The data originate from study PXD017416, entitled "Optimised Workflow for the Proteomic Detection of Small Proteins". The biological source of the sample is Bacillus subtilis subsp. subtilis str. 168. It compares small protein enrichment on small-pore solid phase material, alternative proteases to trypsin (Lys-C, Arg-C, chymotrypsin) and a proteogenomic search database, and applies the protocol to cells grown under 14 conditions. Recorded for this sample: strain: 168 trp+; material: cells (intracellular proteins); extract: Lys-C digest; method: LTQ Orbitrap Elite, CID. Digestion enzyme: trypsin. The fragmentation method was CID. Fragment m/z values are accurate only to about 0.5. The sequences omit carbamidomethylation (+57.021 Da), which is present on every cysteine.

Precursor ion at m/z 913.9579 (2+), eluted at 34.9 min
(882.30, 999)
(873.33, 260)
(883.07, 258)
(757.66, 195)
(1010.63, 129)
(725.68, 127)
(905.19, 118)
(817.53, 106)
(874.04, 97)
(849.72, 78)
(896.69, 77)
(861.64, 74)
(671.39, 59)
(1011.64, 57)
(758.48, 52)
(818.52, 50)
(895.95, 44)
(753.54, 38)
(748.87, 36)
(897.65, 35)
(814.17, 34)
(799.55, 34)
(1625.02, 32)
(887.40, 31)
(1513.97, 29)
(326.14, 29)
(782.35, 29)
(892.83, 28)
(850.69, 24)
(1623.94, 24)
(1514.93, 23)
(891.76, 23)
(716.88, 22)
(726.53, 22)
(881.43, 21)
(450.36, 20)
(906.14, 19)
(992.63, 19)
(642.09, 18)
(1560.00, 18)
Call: EALPGTIRGDYGM[Oxidation]FVGK [probable]
Molecular formula: C81H127N21O25S; Precursor error: -1.1 ppm; Explained intensity: 26%; Bond coverage: 5 of 16; Protein match: Nucleoside diphosphate kinase (ndk, P31103); Position in protein: 96-112; Species: Bacillus subtilis; Precursor neutral mass: 1825.901 Da; Order taken from the database: P4-D10, Y11-V15, G16-K17
Peak labels: 817.53 [y7] | 1513.97 [y14] | 757.66 [y14++] | 814.17 [y15++] | 849.72 [y16++] | 1010.63 [b10] | 1623.94 [b15] | 799.55 [y7-H2O] | 992.63 [b10-H2O] | 905.19 [prec-H2O++] | 818.52 [y7 iso1] | 1011.64 [b10 iso1] | 1514.93 [y14 iso1]